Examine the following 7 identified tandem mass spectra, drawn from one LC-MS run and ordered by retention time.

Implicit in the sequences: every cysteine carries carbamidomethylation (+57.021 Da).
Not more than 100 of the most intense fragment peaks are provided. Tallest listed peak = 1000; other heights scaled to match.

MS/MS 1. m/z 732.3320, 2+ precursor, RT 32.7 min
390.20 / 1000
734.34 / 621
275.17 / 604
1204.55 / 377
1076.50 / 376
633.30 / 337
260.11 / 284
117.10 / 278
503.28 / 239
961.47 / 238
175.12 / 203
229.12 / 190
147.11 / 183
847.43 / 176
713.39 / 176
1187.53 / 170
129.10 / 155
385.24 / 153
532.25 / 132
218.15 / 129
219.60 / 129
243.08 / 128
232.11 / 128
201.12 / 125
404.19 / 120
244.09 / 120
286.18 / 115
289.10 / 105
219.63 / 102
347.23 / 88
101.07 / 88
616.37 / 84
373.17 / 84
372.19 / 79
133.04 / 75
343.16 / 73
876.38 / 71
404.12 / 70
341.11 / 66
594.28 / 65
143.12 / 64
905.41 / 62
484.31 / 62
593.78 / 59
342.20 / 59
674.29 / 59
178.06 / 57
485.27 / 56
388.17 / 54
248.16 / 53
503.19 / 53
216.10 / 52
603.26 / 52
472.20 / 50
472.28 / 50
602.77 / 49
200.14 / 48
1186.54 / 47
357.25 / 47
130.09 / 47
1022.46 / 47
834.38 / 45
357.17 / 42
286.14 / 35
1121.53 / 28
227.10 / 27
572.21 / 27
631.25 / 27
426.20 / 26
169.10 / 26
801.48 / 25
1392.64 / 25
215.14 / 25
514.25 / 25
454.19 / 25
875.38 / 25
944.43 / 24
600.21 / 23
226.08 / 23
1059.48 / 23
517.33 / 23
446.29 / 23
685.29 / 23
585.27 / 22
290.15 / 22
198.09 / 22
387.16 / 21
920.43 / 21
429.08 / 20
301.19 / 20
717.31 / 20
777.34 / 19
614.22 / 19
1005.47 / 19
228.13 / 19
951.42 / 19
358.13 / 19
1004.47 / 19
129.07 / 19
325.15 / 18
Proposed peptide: VCQDNLTTQNDR
Conf.: 99%
Chemical formula: C56H94N20O24S; Calculated mass: 1462.6471 Da; Protein's organism: Drosophila melanogaster
Peaks accounted for:
| m/z | ion |
|---|---|
| 734.34 | y6+ |
| 1204.55 | y10+ |
| 1076.50 | y9+ |
| 633.30 | y5+ |
| 260.11 | b2+ |
| 961.47 | y8+ |
| 175.12 | y1+ |
| 847.43 | y7+ |
| 1187.53 | y10-NH3+ |
| 532.25 | y4+ |
| 232.11 | a2+ |
| 404.19 | y3+ |
| 101.07 | Q immonium |
| 133.04 | C(cam) immonium |
| 343.16 | internal-DNL |
| 404.12 | internal-CQD |
| 594.28 | y10-H2O++ iso1 |
| 593.78 | y10-H2O++ |
| 674.29 | y11-NH3++ |
| 503.19 | b4+ |
| 1186.54 | y10-H2O+ |
| 944.43 | y8-NH3+ |
| 600.21 | b5-NH3+ |
| 1059.48 | y9-NH3+ |
| 290.15 | y2+ |
| 387.16 | y3-NH3+ |
| 717.31 | y6-NH3+ |
| 358.13 | internal-QDN |

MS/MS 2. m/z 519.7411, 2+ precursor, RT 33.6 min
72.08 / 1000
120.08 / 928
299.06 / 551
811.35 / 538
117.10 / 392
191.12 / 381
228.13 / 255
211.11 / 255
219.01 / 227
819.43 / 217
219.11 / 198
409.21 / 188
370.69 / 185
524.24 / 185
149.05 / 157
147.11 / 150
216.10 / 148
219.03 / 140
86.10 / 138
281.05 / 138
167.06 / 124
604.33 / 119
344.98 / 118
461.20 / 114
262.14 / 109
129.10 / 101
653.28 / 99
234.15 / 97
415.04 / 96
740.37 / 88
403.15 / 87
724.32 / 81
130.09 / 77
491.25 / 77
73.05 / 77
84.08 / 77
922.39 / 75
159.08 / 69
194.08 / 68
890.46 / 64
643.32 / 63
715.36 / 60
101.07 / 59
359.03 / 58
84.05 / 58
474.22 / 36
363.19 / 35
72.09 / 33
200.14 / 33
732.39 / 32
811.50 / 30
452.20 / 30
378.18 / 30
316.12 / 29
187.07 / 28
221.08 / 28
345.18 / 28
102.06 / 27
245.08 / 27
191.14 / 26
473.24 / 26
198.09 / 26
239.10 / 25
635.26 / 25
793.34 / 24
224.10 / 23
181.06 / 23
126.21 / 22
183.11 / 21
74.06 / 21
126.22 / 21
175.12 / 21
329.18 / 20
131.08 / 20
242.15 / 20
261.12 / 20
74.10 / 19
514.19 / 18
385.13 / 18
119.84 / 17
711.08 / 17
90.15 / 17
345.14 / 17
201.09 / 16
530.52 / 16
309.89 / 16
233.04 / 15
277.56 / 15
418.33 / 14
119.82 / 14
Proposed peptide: VQSAEDFDK
Conf.: 99%
Chemical formula: C44H67N11O18; Calculated mass: 1037.4666 Da; Protein's organism: Drosophila melanogaster
Peaks accounted for:
| m/z | ion |
|---|---|
| 72.08 | V immonium |
| 120.08 | F immonium |
| 811.35 | y7+ |
| 228.13 | b2+ |
| 211.11 | b2-NH3+ |
| 409.21 | y3+ |
| 524.24 | y4+ |
| 147.11 | y1+ |
| 216.10 | internal-QS |
| 461.20 | y8-H2O++ |
| 262.14 | y2+ |
| 129.10 | y1-H2O+ |
| 653.28 | y5+ |
| 403.15 | internal-SAED |
| 724.32 | y6+ |
| 130.09 | y1-NH3+ |
| 84.08 | K-NH3 immonium |
| 922.39 | y8-NH3+ |
| 159.08 | internal-SA |
| 101.07 | Q immonium |
| 84.05 | E-H2O immonium |
| 200.14 | a2+ |
| 316.12 | internal-AED |
| 102.06 | E immonium |
| 245.08 | internal-ED |
| 198.09 | internal-QS-H2O |
| 793.34 | y7-H2O+ |
| 131.08 | internal-SA-CO |
| 201.09 | internal-AE |

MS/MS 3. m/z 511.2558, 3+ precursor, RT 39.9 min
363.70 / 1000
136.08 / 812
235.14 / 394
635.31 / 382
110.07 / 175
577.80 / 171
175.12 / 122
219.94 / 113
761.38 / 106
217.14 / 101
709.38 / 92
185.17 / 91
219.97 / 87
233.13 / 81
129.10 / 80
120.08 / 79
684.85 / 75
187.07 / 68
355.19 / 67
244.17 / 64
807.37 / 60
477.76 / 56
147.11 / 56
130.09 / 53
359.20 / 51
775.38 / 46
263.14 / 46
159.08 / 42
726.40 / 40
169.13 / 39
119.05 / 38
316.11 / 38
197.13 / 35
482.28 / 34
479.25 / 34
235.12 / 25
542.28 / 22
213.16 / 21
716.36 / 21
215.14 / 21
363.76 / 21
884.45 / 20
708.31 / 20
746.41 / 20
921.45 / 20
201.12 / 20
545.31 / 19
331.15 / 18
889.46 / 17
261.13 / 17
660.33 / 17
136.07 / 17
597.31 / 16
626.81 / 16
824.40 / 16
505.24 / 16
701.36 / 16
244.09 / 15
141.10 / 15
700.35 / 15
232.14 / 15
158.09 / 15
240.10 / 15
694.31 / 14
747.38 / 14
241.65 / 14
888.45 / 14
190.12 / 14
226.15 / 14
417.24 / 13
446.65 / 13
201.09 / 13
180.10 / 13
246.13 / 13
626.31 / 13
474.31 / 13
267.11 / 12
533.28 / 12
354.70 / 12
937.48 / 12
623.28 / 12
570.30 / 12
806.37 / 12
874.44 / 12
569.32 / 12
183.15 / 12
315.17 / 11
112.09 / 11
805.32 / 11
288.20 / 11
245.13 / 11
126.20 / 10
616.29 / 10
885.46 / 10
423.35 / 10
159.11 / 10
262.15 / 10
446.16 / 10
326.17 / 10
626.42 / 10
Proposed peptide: YVDAELDPNRPSR
Conf.: 99%
Chemical formula: C65H102N20O23; Calculated mass: 1530.7427 Da; Protein's organism: Drosophila melanogaster
Peaks accounted for:
| m/z | ion |
|---|---|
| 363.70 | y6++ |
| 136.08 | Y immonium |
| 235.14 | a2+ |
| 635.31 | y11++ |
| 577.80 | y10++ |
| 175.12 | y1+ |
| 709.38 | y6-NH3+ |
| 684.85 | y12++ |
| 187.07 | internal-DA |
| 355.19 | y6-NH3++ |
| 477.76 | y8++ |
| 359.20 | y3+ |
| 263.14 | b2+ |
| 159.08 | internal-DA-CO |
| 726.40 | y6+ |
| 316.11 | internal-DAE |
| 542.28 | y9++ |
| 626.81 | b11-H2O++ |
| 824.40 | y7-NH3+ |
| 158.09 | y1-NH3+ |
| 201.09 | internal-AE |
| 626.31 | y11-H2O++ |
| 533.28 | y9-H2O++ |
| 354.70 | y6-H2O++ |
| 937.48 | y8-NH3+ |
| 315.17 | y5++ |
| 112.09 | R-NH3 immonium |
| 245.13 | b2-H2O+ |
| 262.15 | y2+ |
| 326.17 | internal-LDP |

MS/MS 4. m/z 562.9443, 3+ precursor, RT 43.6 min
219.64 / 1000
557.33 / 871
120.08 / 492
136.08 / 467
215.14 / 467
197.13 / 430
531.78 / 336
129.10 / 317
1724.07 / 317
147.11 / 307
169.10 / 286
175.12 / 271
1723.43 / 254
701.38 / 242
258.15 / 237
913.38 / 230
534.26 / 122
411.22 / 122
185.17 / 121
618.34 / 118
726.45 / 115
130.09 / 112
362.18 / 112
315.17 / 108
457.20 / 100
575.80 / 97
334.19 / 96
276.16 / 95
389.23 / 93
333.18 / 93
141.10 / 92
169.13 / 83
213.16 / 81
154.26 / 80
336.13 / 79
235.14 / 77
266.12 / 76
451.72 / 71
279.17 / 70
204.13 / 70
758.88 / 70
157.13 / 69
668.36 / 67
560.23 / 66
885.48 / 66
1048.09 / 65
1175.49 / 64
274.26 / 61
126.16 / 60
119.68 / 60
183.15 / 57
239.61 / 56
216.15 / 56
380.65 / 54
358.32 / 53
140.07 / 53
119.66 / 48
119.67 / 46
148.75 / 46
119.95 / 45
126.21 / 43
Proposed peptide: ELFM[Oxidation]HQEAQPAIEK
Conf.: 90%
Chemical formula: C74H115N19O24S; Calculated mass: 1685.8083 Da; Protein's organism: Drosophila melanogaster
Peaks accounted for:
| m/z | ion |
|---|---|
| 557.33 | y5+ |
| 120.08 | F immonium |
| 215.14 | a2+ |
| 129.10 | y1-H2O+ |
| 147.11 | y1+ |
| 258.15 | y2-H2O+ |
| 913.38 | b7-H2O+ |
| 411.22 | internal-PAIE |
| 130.09 | y1-NH3+ |
| 457.20 | b7-H2O++ |
| 575.80 | y10++ |
| 334.19 | y6-H2O++ |
| 276.16 | y2+ |
| 389.23 | y3+ |
| 279.17 | y5++ |
| 668.36 | y6-NH3+ |
| 560.23 | internal-FM[Oxidation]HQ |
| 885.48 | y8+ |

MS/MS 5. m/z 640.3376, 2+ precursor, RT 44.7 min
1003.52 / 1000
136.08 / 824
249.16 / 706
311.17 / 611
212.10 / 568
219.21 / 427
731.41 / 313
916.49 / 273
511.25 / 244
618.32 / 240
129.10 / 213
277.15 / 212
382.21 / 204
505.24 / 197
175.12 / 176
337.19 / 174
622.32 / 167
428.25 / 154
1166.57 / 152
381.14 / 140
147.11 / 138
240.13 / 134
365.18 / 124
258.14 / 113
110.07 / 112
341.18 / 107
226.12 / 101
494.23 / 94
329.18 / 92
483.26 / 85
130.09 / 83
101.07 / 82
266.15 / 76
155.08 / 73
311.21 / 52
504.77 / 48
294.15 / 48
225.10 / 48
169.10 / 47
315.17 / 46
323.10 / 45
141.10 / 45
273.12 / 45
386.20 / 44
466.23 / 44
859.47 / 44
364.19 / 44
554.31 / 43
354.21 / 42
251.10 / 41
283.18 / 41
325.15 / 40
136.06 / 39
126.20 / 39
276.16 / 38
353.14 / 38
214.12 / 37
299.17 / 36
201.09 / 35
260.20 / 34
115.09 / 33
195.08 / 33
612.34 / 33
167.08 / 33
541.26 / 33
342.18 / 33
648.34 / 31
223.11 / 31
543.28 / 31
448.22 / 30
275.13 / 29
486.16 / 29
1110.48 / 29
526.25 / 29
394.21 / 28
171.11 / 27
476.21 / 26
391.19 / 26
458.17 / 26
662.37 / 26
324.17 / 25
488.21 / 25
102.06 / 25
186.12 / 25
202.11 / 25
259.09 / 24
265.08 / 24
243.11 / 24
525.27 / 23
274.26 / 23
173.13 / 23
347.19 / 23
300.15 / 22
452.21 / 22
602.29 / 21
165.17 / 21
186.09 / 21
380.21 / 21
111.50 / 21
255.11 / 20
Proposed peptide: IYSGQLINSER
Conf.: 99%
Chemical formula: C55H90N16O19; Calculated mass: 1278.6568 Da; Protein's organism: Drosophila melanogaster
Peaks accounted for:
| m/z | ion |
|---|---|
| 1003.52 | y9+ |
| 136.08 | Y immonium |
| 249.16 | a2+ |
| 731.41 | y6+ |
| 916.49 | y8+ |
| 618.32 | y5+ |
| 277.15 | b2+ |
| 505.24 | y4+ |
| 175.12 | y1+ |
| 428.25 | internal-LINS |
| 1166.57 | y10+ |
| 101.07 | Q immonium |
| 315.17 | internal-INS |
| 273.12 | internal-SGQ |
| 386.20 | internal-SGQL |
| 859.47 | y7+ |
| 364.19 | b3+ |
| 251.10 | internal-YS |
| 299.17 | internal-GQL |
| 223.11 | internal-YS-CO |
| 391.19 | y3+ |
| 488.21 | y4-NH3+ |
| 102.06 | E immonium |
| 186.09 | internal-GQ |

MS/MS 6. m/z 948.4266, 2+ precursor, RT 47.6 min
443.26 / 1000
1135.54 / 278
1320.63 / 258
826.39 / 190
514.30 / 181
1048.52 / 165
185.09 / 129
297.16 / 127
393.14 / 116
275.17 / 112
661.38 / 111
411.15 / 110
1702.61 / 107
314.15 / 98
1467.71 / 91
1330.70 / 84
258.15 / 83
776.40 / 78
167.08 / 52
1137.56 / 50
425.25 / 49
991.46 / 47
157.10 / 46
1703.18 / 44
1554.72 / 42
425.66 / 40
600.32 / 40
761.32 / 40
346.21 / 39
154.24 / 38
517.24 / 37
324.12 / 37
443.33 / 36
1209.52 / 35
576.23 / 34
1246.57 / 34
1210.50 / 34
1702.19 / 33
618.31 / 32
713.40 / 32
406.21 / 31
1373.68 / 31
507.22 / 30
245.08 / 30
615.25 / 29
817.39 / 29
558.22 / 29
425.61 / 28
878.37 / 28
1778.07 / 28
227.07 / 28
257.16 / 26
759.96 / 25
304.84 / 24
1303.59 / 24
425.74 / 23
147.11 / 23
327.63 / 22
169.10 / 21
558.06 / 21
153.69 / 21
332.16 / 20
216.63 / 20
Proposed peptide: EDPSFGQSGSQDFAPAQK
Conf.: 99%
Chemical formula: C81H118N22O31; Calculated mass: 1894.8333 Da
Peaks accounted for:
| m/z | ion |
|---|---|
| 443.26 | y4+ |
| 1135.54 | y11+ |
| 1320.63 | y13+ |
| 826.39 | y16++ |
| 514.30 | y5+ |
| 1048.52 | y10+ |
| 185.09 | internal-PS |
| 297.16 | internal-PAQ |
| 275.17 | y2+ |
| 661.38 | y6+ |
| 411.15 | b4-H2O+ |
| 314.15 | internal-PSF-H2O |
| 1467.71 | y14+ |
| 258.15 | y2-NH3+ |
| 776.40 | y7+ |
| 167.08 | internal-PS-H2O |
| 425.25 | y4-H2O+ |
| 157.10 | internal-PS-CO |
| 1554.72 | y15+ |
| 761.32 | b7+ |
| 346.21 | y3+ |
| 517.24 | internal-PSFGQ |
| 324.12 | b3-H2O+ |
| 576.23 | b5+ |
| 1246.57 | y12-NH3+ |
| 245.08 | b2+ |
| 615.25 | b6-H2O+ |
| 817.39 | y16-H2O++ |
| 558.22 | b5-H2O+ |
| 227.07 | b2-H2O+ |
| 257.16 | y2-H2O+ |
| 1303.59 | y13-NH3+ |
| 147.11 | y1+ |
| 169.10 | internal-AP |
| 332.16 | internal-PSF |

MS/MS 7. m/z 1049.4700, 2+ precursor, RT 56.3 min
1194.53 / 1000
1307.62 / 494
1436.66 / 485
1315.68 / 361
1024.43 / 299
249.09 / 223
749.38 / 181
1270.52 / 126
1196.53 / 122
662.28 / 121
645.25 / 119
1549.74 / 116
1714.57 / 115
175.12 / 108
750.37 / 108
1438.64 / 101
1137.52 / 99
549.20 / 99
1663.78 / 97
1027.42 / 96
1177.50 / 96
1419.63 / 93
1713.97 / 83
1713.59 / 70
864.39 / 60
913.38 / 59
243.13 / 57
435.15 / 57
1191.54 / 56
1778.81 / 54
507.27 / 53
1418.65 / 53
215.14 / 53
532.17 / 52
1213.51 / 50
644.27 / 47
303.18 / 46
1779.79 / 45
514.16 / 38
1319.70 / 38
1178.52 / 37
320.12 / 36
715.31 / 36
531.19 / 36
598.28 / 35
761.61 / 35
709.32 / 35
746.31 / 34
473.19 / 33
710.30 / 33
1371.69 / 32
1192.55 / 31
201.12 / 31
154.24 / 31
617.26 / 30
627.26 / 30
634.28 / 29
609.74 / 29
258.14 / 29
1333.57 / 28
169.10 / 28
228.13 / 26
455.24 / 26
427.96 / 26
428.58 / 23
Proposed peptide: M[Oxidation]TADNIEIGICDQNGFQR
Conf.: 99%
Chemical formula: C85H136N26O32S2; Calculated mass: 2096.9255 Da; Protein's organism: Drosophila melanogaster
Peaks accounted for:
| m/z | ion |
|---|---|
| 1194.53 | y10+ |
| 1307.62 | y11+ |
| 1436.66 | y12+ |
| 1024.43 | y8+ |
| 249.09 | b2+ |
| 749.38 | y6+ |
| 662.28 | b6+ |
| 645.25 | b6-NH3+ |
| 1549.74 | y13+ |
| 175.12 | y1+ |
| 1137.52 | y9+ |
| 549.20 | b5+ |
| 1663.78 | y14+ |
| 1177.50 | y10-NH3+ |
| 1419.63 | y12-NH3+ |
| 864.39 | y7+ |
| 243.13 | internal-IE |
| 435.15 | b4+ |
| 1778.81 | y15+ |
| 507.27 | y4+ |
| 1418.65 | y12-H2O+ |
| 215.14 | internal-IE-CO |
| 532.17 | b5-NH3+ |
| 644.27 | b6-H2O+ |
| 303.18 | y2+ |
| 320.12 | b3+ |
| 531.19 | b5-H2O+ |
| 598.28 | b6-CH4SO+ |
| 634.28 | a6+ |

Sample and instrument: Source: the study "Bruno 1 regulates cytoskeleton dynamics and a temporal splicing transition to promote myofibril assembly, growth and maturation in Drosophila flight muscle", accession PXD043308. The sample was obtained from Drosophila melanogaster. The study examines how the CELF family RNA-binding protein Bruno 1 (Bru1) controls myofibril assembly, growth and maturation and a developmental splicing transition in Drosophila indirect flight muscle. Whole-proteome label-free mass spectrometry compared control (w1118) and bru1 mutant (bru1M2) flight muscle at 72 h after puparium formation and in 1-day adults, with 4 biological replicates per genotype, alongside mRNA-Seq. Proteolytic enzyme: trypsin. MS/MS on Q Exactive HF, fragmentation by HCD.